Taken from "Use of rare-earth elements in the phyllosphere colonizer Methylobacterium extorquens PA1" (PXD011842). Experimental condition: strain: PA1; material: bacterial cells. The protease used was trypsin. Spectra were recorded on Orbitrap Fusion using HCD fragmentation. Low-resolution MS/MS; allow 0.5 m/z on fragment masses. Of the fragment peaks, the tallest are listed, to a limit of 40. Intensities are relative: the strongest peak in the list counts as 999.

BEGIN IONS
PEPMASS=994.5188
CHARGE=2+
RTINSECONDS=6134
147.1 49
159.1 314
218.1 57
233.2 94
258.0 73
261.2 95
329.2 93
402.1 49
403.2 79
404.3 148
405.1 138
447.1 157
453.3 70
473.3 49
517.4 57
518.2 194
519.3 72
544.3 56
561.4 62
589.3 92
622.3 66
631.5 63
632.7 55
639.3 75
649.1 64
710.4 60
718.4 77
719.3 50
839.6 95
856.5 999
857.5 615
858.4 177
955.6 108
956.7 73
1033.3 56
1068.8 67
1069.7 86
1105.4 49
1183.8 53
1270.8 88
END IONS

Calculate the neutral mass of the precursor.
The neutral mass is 1987.023 Da, from (m/z − 1.00728) × 2.

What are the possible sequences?
LFWAAESDLVPGANLWAK
Probability correct: 99%

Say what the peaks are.
m/z 147.1: y1
m/z 159.1: Imm-W
m/z 218.1: y2
m/z 233.2: a2
m/z 261.2: b2
m/z 404.3: y3
m/z 447.1: b3
m/z 517.4: y4
m/z 518.2: b4
m/z 519.3: b4 M+1
m/z 561.4: a5
m/z 589.3: b5
m/z 631.5: y5
m/z 718.4: b6
m/z 839.6: y8-NH3
m/z 856.5: y8
m/z 857.5: y8 M+1
m/z 955.6: y9
m/z 956.7: y9 M+1
m/z 1068.8: y10
m/z 1270.8: y12

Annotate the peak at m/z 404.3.
The signal at m/z 404.3 corresponds to y3, namely the last 3 residues (WAK), charge 1+.